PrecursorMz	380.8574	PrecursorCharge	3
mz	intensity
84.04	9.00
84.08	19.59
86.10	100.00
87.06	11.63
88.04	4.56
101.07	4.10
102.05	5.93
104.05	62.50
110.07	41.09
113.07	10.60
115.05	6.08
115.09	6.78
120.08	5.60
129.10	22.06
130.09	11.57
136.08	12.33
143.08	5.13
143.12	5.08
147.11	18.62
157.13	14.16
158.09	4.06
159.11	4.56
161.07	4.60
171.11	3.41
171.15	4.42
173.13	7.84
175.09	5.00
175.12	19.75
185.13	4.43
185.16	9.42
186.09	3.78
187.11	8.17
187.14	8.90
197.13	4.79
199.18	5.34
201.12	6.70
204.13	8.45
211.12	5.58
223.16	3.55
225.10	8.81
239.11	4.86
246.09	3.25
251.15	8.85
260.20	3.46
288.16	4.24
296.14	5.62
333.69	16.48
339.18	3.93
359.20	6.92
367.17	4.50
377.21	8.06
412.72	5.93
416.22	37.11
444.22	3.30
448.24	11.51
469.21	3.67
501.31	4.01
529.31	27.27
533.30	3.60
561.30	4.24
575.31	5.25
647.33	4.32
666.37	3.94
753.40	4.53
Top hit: GGMAASHLGPSR
Confidence in the match: firm, 99%
Formula: C46H77N17O15S
Explained intensity: 61%
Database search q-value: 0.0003
Fragment annotation:
175.12 y1+ +R
359.20 y3+ +PS
416.22 y4+ +G
529.31 y5+ +L
666.37 y6+ +H
333.69 y6++
753.40 y7+ +S
377.21 y7++
412.72 y8++ +A
448.24 y9++ +A
115.05 b2+ +GG
246.09 b3+ +M
158.09 y1-NH3+
87.06 a2+
115.09 AA-CO internal
143.08 AA internal
143.12 LG-CO internal
171.11 LG internal
223.16 HL-CO internal
225.10 SH internal
251.15 HL internal
296.14 ASH internal
367.17 AASH internal
86.10 immonium L/I
104.05 immonium M
110.07 immonium H

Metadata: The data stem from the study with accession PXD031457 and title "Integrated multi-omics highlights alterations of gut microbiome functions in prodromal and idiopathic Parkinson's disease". Experimental condition: organism: human gut metagenome; material: feces. Enzymatic digestion was performed using trypsin. The instrument was Q Exactive HF.